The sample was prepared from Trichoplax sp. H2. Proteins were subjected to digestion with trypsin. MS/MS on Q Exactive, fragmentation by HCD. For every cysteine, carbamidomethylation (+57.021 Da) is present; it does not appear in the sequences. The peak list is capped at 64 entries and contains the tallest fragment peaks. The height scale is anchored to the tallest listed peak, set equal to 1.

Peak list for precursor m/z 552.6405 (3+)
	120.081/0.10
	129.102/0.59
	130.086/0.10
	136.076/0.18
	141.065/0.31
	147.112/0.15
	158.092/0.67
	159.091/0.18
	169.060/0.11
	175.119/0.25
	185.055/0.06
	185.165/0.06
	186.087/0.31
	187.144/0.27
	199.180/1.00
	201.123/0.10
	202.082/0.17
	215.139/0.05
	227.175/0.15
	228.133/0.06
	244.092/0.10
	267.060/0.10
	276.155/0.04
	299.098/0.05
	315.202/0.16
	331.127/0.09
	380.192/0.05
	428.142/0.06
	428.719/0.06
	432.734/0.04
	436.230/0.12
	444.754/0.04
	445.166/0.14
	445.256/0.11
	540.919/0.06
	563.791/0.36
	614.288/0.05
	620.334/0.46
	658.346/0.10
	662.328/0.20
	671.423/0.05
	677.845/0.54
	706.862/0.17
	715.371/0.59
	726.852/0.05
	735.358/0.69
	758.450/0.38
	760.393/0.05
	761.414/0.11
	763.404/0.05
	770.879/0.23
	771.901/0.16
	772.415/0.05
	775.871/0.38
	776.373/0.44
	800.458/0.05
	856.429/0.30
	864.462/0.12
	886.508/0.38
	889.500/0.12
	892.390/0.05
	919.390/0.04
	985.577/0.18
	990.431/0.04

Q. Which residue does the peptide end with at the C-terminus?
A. K = lysine.

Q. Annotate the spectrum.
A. 129.10 -> y1-H2O; 130.09 -> y1-NH3; 147.11 -> y1; 199.18 -> a2; 201.12 -> y2-NH3; 227.18 -> b2; 315.20 -> y3; 331.13 -> internal SNE; 445.17 -> internal NSNE; 658.35 -> y12^2; 671.42 -> y6; 706.86 -> y13-NH3^2; 715.37 -> y13^2; 758.45 -> y7; 763.40 -> y14-NH3^2; 886.51 -> y8; 985.58 -> y9

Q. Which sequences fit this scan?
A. IINSNEVQSSIRPAK (prob. 99%)

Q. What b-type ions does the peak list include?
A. b2.